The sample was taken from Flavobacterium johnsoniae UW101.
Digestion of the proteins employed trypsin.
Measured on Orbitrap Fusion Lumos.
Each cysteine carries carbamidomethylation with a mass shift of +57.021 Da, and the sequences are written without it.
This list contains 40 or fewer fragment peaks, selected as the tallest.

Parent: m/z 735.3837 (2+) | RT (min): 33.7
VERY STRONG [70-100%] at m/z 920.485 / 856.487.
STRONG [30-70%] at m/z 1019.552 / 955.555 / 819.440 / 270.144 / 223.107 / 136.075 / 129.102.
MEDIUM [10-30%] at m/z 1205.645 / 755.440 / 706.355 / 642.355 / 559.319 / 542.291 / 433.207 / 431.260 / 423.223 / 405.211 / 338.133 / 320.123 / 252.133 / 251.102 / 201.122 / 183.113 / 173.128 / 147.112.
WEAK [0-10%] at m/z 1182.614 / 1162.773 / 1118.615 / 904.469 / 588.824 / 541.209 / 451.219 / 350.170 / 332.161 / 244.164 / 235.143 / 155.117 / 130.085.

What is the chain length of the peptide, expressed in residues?
13 amino acid residues.

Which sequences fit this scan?
LSSYVTLM[+15.9949]QGNIK, probability 0.99

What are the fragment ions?
129.102	y1-H2O
130.085	y1-NH3
136.075	imm. Y
147.112	y1
173.128	a2
183.113	b2-H2O
201.122	b2
223.107	int SY-CO
251.102	int SY
270.144	b3-H2O
320.123	int SSY-H2O
332.161	int SYV-H2O
338.133	int SSY
350.170	int SYV
423.223	a4
431.260	y4
433.207	b4-H2O
451.219	b4
542.291	y5-NH3
559.319	y5
642.355	y6-CH4SO
706.355	y6
755.440	y7-CH4SO
819.440	y7
856.487	y8-CH4SO
920.485	y8
955.555	y9-CH4SO
1019.552	y9
1118.615	y10-CH4SO
1182.614	y10
1205.645	y11-CH4SO

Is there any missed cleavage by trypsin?
No missed cleavages.

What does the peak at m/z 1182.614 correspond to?
It is y10 at m/z 1182.614: the last 10 residues (YVTLMQGNIK), charge 1+.

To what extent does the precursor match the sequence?
The calculated m/z comes out at 735.3871, for an error of -4.6 ppm.